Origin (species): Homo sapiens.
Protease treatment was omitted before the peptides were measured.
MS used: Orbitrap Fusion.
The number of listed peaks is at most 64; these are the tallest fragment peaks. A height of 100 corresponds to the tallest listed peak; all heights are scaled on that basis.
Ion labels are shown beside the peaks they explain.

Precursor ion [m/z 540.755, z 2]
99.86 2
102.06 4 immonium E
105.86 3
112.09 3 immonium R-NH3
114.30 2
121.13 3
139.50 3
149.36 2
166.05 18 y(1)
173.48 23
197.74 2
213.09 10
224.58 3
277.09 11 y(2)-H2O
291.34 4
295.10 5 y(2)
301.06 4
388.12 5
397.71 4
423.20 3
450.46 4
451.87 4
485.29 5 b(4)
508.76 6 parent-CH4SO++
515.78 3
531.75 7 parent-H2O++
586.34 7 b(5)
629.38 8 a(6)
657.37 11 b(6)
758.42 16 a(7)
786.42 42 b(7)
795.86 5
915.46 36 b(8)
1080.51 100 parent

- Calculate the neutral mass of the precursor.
  1079.495 Da = 2 × (m/z − 1.00728).

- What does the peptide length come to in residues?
  The peptide is 9 residues long.

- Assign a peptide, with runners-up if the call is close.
  #1 RLSQTAEEM(ox) (confidence 0.99)